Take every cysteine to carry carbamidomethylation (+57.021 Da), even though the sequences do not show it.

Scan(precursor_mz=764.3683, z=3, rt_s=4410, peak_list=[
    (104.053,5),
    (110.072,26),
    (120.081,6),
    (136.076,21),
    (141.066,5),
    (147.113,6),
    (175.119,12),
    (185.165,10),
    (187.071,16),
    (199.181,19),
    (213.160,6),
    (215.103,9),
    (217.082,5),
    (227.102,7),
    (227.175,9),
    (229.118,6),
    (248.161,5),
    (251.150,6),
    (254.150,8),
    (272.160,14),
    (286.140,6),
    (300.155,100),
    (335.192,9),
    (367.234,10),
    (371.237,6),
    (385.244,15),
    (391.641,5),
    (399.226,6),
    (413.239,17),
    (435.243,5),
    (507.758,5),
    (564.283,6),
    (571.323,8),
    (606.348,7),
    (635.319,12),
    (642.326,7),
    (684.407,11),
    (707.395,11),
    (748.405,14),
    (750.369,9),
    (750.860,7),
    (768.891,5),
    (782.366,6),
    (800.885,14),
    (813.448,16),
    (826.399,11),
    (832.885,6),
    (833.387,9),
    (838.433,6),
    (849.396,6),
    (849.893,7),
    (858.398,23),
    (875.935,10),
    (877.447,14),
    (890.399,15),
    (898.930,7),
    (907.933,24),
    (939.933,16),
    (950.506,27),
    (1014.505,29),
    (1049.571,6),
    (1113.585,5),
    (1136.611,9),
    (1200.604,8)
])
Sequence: ADLIVDTSEM[Oxidation]SVHELAEM[Oxidation]LR
Match confidence: confident
Alternatives: -
PTMs: oxidation on M10 and oxidation on M18 | Theoretical neutral mass: 2290.0821 Da | Precursor mass error: +0.4 ppm | Explained intensity: 73% | Backbone bonds with an ion: 14 of 19 | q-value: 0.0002 | Observed mass: 2290.083 Da
Peaks accounted for: 175.119 [y1]; 435.243 [y3]; 564.283 [y4]; 635.319 [y5]; 748.405 [y6]; 877.447 [y7]; 1014.505 [y8]; 507.758 [y8 2+]; 1200.604 [y10]; 782.366 [y13 2+]; 832.885 [y14 2+]; 890.399 [y15 2+]; 939.933 [y16 2+]; 187.071 [b2]; 300.155 [b3]; 413.239 [b4]; 571.323 [y5-CH4SO]; 684.407 [y6-CH4SO]; 813.448 [y7-CH4SO]; 950.506 [y8-CH4SO]; 1049.571 [y9-CH4SO]; 1136.611 [y10-CH4SO]; 800.885 [y14-CH4SO 2+]; 858.398 [y15-CH4SO 2+]; 907.933 [y16-CH4SO 2+]; 272.160 [a3]; 385.244 [a4]; 185.165 [internal IV-CO]; 199.181 [internal LI-CO]; 213.160 [internal IV]; 215.103 [internal VD]; 217.082 [internal DT]; 227.175 [internal LI]; 229.118 [internal DL]; 104.053 [imm. M]; 110.072 [imm. H]; 833.387 [y14 2+ iso1]

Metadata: The enzyme used for digestion was trypsin. The spectra come from Q Exactive HF, and fragmentation was by HCD.